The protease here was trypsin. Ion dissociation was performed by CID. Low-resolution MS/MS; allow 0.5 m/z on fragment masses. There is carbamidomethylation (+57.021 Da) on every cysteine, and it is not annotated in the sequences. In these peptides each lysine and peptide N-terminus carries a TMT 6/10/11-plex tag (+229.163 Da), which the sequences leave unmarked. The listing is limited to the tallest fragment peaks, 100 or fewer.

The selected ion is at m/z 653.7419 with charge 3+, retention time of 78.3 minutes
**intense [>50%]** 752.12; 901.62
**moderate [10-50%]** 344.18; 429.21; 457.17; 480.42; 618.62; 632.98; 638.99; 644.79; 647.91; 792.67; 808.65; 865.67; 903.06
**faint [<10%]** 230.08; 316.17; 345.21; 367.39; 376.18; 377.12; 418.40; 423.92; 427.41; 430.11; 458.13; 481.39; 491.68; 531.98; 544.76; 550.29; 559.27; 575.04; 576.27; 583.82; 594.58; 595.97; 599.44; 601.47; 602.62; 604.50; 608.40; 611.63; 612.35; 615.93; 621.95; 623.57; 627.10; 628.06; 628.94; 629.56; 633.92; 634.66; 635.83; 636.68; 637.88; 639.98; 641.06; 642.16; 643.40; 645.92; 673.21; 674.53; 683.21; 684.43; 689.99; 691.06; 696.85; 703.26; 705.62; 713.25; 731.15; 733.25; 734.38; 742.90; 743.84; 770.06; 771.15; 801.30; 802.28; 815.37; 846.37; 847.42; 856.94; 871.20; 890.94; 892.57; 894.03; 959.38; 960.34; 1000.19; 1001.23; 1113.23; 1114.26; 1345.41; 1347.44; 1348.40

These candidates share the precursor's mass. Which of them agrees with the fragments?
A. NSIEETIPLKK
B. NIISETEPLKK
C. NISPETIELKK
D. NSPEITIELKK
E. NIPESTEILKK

Best fit: E
Matched b and y ions: 13 for A, 11 for B, 15 for C, 12 for D and 20 for E.

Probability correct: 0.99
Peak annotations: 344.18 b1, 376.18 y1, 377.12 y1 M+1, 423.92 y3(2+), 429.21 a2, 457.17 b2, 458.13 b2 M+1, 480.42 y4(2+), 544.76 y5(2+), 638.99 y7(2+), 647.91 parent-H2O(3+), 683.21 b4, 733.25 y2, 752.12 y9(2+), 792.67 b10(2+), 808.65 y10(2+), 846.37 y3, 847.42 y3 M+1, 1000.19 b7, 1001.23 b7 M+1